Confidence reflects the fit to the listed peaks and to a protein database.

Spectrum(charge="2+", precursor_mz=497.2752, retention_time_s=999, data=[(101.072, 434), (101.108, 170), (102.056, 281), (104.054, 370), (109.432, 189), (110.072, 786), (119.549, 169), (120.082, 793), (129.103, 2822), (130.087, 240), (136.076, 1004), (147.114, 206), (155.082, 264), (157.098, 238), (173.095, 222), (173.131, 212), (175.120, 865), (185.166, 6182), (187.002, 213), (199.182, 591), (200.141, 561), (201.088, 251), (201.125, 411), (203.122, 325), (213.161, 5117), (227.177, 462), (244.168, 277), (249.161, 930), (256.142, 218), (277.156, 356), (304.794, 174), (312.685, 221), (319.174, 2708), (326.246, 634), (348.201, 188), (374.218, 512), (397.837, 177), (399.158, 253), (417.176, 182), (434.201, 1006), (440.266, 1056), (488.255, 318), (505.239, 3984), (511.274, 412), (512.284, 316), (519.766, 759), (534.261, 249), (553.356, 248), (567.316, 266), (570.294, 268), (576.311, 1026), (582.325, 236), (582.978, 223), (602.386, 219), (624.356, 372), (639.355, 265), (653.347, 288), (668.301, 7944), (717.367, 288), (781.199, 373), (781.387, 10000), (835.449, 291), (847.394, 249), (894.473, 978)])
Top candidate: VLLYADGSR
Estimated confidence: firm
PTMs: none; Formula: C44H72N12O14; Theoretical neutral mass: 992.5291 Da; Intensity explained: 69%; Bond coverage: 7 of 8; Organism: Acididesulfobacillus acetoxydans; Precursor neutral mass: 992.536 Da; Residues the ladder does not order: G7-S8
Annotation: 175.120 (y_1), 319.174 (y_3), 434.201 (y_4), 505.239 (y_5), 668.301 (y_6), 781.387 (y_7), 894.473 (y_8), 213.161 (b_2), 326.246 (b_3), 417.176 (y_4-17), 185.166 (a_2), 199.182 (internal LL-28), 227.177 (internal LL), 249.161 (internal LY-28), 277.156 (internal LY), 136.076 (imm. Y)

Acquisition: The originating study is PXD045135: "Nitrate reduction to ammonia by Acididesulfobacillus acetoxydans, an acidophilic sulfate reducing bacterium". The sample was sourced from Acididesulfobacillus acetoxydans. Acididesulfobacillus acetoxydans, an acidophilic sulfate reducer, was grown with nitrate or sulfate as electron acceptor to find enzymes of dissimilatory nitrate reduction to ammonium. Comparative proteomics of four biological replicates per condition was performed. Experimental condition: strain: DSM 29876; material: cells; medium: anoxic basal medium with glycerol and yeast extract; time: mid-exponential phase; treatment: sulfate as electron acceptor (20 mM sulfate). Proteins were proteolysed with trypsin. MS2 spectra: HCD, acquired on Orbitrap Exploris 480.